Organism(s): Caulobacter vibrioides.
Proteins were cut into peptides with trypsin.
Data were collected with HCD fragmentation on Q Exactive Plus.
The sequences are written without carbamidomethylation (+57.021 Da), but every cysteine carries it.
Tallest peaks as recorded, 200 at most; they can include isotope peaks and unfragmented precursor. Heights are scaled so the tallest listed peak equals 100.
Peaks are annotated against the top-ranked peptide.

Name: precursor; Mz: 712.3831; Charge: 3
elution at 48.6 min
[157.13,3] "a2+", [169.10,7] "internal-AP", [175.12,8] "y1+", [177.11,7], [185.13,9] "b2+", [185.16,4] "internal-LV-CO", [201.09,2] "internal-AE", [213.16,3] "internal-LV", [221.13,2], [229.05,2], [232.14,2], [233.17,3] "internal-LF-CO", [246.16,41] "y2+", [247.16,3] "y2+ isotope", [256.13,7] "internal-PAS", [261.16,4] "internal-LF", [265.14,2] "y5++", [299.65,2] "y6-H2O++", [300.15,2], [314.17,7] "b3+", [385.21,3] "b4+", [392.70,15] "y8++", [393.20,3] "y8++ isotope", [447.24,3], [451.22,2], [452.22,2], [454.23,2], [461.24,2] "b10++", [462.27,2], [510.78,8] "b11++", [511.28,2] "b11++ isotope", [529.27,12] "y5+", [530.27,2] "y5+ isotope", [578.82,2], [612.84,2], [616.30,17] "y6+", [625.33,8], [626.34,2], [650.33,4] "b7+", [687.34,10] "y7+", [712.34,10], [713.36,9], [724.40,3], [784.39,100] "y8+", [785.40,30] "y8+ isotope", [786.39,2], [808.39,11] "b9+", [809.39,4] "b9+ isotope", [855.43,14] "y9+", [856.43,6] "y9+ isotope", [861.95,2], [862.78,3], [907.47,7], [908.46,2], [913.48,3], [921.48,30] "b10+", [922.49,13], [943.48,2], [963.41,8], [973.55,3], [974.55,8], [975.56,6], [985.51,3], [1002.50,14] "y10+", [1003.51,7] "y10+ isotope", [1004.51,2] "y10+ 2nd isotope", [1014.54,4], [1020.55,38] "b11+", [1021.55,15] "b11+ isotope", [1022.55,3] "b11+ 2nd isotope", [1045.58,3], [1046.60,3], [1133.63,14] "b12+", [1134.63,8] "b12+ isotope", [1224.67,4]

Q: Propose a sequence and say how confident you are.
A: LAEAGHASALVLFAPASPADAR (confident, 99%)

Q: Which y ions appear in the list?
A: y1, y2, y5, y6, y7, y8, y9 and y10.